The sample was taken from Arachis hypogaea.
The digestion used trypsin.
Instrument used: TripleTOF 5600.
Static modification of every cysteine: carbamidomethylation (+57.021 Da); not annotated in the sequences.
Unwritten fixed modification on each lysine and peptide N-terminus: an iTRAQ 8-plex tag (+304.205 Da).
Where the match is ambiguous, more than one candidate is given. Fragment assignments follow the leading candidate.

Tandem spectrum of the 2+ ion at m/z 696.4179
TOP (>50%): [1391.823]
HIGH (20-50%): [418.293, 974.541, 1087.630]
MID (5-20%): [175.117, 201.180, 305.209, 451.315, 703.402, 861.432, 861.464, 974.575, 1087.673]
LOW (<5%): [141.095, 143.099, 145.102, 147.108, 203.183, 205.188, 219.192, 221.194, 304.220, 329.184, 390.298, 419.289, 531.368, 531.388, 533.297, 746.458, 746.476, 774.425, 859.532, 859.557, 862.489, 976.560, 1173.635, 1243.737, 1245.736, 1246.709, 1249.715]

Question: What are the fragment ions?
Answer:
175.12	y_1 +R
533.30	y_4 +VQM
703.40	y_6 +GI
774.43	y_7 +A
861.46	y_8 +S
974.54	y_9 +I
418.29	b_1 +L
531.39	b_2 +I
746.48	b_5 +SAG
859.56	b_6 +I
390.30	a_1
329.18	internal ISAG

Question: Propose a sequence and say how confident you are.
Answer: LISAGIVQMR
How sure: 99%